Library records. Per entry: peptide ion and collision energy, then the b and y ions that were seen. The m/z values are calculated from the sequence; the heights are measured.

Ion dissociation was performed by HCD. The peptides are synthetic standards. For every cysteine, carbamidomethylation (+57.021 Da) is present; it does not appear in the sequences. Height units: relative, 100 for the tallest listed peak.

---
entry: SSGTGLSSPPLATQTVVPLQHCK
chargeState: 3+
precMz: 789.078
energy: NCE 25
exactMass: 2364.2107
peaks:
  147.113: 1  # y1+
  175.071: 6  # b2+
  232.093: 3  # b3+
  307.143: 4  # y2+
  333.140: 12  # b4+
  390.162: 7  # b5+
  391.703: 10  # y6++
  441.237: 5  # y7++
  444.202: 7  # y3+
  490.771: 1  # y8++
  503.246: 18  # b6+
  541.295: 2  # y9++
  572.261: 11  # y4+
  590.278: 6  # b7+
  605.324: 1  # y10++
  655.848: 4  # y11++
  677.310: 6  # b8+
  685.345: 3  # y5+
  691.366: 4  # y12++
  782.398: 55  # y6+
  796.435: 6  # y14++
  844.961: 100  # y15++
  881.466: 19  # y7+
  888.477: 32  # y16++
  931.993: 50  # y17++
  980.535: 7  # y8+
  984.500: 1  # b11+
  988.535: 8  # y18++
  1017.046: 19  # y19++
  1055.537: 2  # b12+
  1067.570: 2  # y20++
  1081.582: 9  # y9+
  1096.081: 2  # y21++
  1139.597: 1  # y22++
  1156.584: 1  # b13+
  1209.641: 2  # y10+
  1310.688: 4  # y11+
  1381.726: 2  # y12+
  1385.691: 1  # b15+
  1591.862: 1  # y14+
  1688.915: 1  # y15+

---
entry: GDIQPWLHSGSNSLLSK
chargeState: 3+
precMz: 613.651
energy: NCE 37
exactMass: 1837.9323
peaks:
  147.113: 46  # y1+
  173.056: 19  # b2+
  234.145: 100  # y2+
  286.140: 49  # b3+
  347.229: 43  # y3+
  414.198: 4  # b4+
  460.313: 10  # y4+
  515.270: 41  # y10++
  517.756: 5  # b9++
  547.345: 10  # y5+
  571.812: 9  # y11++
  661.388: 4  # y6+
  664.852: 11  # y12++
  697.330: 2  # b6+
  713.378: 33  # y13++
  748.420: 7  # y7+
  805.441: 28  # y8+
  891.463: 2  # y16++
  892.473: 69  # y9+
  1029.532: 56  # y10+
  1142.616: 24  # y11+
  1328.696: 5  # y12+
  1425.749: 2  # y13+

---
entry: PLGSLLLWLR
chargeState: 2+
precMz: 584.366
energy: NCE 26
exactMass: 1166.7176
peaks:
  175.119: 3  # y1+
  211.144: 27  # b2+
  268.166: 5  # b3+
  288.203: 4  # y2+
  355.198: 8  # b4+
  468.282: 9  # b5+
  474.282: 15  # y3+
  581.366: 7  # b6+
  587.366: 16  # y4+
  694.450: 4  # b7+
  700.450: 20  # y5+
  813.535: 5  # y6+
  900.567: 3  # y7+
  957.588: 100  # y8+
  1070.672: 20  # y9+

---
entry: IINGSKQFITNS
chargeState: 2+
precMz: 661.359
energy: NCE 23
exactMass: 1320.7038
peaks:
  106.050: 2  # y1+
  220.093: 71  # y2+
  227.175: 100  # b2+
  321.140: 98  # y3+
  434.225: 13  # y4+
  485.272: 2  # b5+
  581.293: 9  # y5+
  709.352: 4  # y6+
  837.446: 9  # y7+
  924.479: 9  # y8+
  981.500: 27  # y9+

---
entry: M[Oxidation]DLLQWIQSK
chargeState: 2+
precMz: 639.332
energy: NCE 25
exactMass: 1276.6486
peaks:
  147.113: 7  # y1+
  234.145: 27  # y2+
  263.070: 43  # b2+
  362.203: 35  # y3+
  376.154: 100  # b3+
  451.758: 1  # y7++
  475.287: 29  # y4+
  489.238: 29  # b4+
  508.300: 3  # y8++
  617.296: 18  # b5+
  661.367: 64  # y5+
  789.425: 80  # y6+
  803.376: 15  # b6+
  902.509: 77  # y7+
  916.460: 14  # b7+
  1015.594: 27  # y8+
  1044.518: 8  # b8+
  1130.620: 8  # y9+
  1131.550: 2  # b9+

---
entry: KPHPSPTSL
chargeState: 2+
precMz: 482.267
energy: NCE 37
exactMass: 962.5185
peaks:
  110.071: 27  # Imm-H
  132.102: 74  # y1+
  219.134: 81  # y2+
  226.155: 100  # b2+
  274.153: 6  # b5++
  320.182: 5  # y3+
  322.679: 10  # b6++
  363.214: 67  # b3+
  373.203: 4  # b7++
  417.234: 27  # y4+
  460.267: 3  # b4+
  504.266: 6  # y5+
  547.299: 37  # b5+
  601.319: 9  # y6+
  738.378: 3  # y7+
  745.399: 18  # b7+
  832.431: 14  # b8+

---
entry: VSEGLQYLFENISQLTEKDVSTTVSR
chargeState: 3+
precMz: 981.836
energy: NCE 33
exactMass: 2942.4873
peaks:
  175.119: 57  # y1+
  187.108: 21  # b2+
  373.172: 30  # b4+
  650.347: 33  # y6+
  749.415: 55  # y7+
  775.905: 38  # y14++
  832.447: 25  # y15++
  864.442: 52  # y8+
  889.468: 54  # y16++
  953.989: 57  # y17++
  992.537: 30  # y9+
  1027.524: 94  # y18++
  1084.066: 85  # y19++
  1121.580: 36  # y10+
  1165.597: 100  # y20++
  1166.573: 69  # b10+
  1222.627: 82  # y11+
  1229.627: 68  # y21++
  1335.711: 34  # y12+
  1550.802: 51  # y14+

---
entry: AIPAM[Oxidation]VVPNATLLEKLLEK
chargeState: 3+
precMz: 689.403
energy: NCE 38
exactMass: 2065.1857
peaks:
  147.113: 81  # y1+
  185.128: 67  # b2+
  276.155: 43  # y2+
  282.181: 23  # b3+
  353.218: 20  # b4+
  389.239: 44  # y3+
  436.776: 10  # y7++
  493.318: 7  # y8++
  502.324: 51  # y4+
  543.842: 10  # y9++
  579.361: 22  # y10++
  630.419: 53  # y5+
  636.382: 14  # y11++
  684.909: 81  # y12++
  734.443: 11  # y13++
  759.461: 98  # y6+
  872.545: 100  # y7+
  985.629: 54  # y8+
  1086.677: 46  # y9+
  1157.714: 25  # y10+
  1368.810: 92  # y12+

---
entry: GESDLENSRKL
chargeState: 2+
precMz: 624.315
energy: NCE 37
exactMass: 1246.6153
peaks:
  132.102: 1  # y1+
  187.071: 66  # b2+
  260.197: 6  # y2+
  274.103: 11  # b3+
  309.190: 2  # y5++
  373.711: 6  # y6++
  389.130: 15  # b4+
  416.298: 6  # y3+
  430.253: 20  # y7++
  487.767: 8  # y8++
  502.214: 4  # b5+
  503.330: 21  # y4+
  531.283: 20  # y9++
  595.804: 2  # y10++
  617.373: 63  # y5+
  746.416: 100  # y6+
  859.500: 60  # y7+
  974.527: 28  # y8+
  988.433: 2  # b9+
  1061.559: 45  # y9+

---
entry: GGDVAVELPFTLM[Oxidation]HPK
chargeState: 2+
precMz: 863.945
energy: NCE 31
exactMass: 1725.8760
peaks:
  147.113: 1  # y1+
  230.077: 19  # b3+
  244.166: 11  # y2+
  329.146: 19  # b4+
  381.224: 14  # y3+
  400.183: 41  # b5+
  493.760: 8  # y8++
  499.251: 15  # b6+
  528.260: 7  # y4+
  550.302: 4  # y9++
  628.294: 16  # b7+
  641.344: 5  # y5+
  664.358: 1  # y11++
  699.876: 1  # y12++
  741.378: 7  # b8+
  742.392: 9  # y6+
  889.460: 4  # y7+
  985.499: 4  # b10+
  986.513: 100  # y8+
  1099.597: 22  # y9+
  1228.639: 27  # y10+
  1327.708: 12  # y11+
  1398.745: 8  # y12+

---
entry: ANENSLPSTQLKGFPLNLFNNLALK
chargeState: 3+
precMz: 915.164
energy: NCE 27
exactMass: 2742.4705
peaks:
  147.113: 2  # y1+
  186.087: 8  # b2+
  260.197: 1  # y2+
  315.130: 6  # b3+
  331.234: 2  # y3+
  429.173: 3  # b4+
  516.205: 7  # b5+
  628.872: 10  # y11++
  672.404: 2  # y6+
  794.964: 3  # y14++
  819.472: 7  # y7+
  851.506: 2  # y15++
  906.468: 3  # b17++
  932.556: 2  # y8+
  966.059: 3  # y17++
  1009.575: 3  # y18++
  1046.599: 5  # y9+
  1058.102: 100  # y19++
  1114.644: 10  # y20++
  1158.160: 9  # y21++
  1159.683: 3  # y10+
  1215.181: 8  # y22++
  1256.736: 16  # y11+
  1279.703: 5  # y23++
  1460.826: 4  # y13+
  1487.749: 2  # b14+

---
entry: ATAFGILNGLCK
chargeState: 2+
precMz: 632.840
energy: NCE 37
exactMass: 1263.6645
peaks:
  147.113: 11  # y1+
  173.092: 34  # b2+
  244.129: 7  # b3+
  307.143: 100  # y2+
  391.198: 1  # b4+
  420.228: 16  # y3+
  448.219: 4  # b5+
  477.249: 51  # y4+
  561.303: 2  # b6+
  591.292: 62  # y5+
  674.387: 1  # b7+
  704.376: 77  # y6+
  817.460: 19  # y7+
  874.482: 77  # y8+
  1021.550: 28  # y9+
  1092.587: 13  # y10+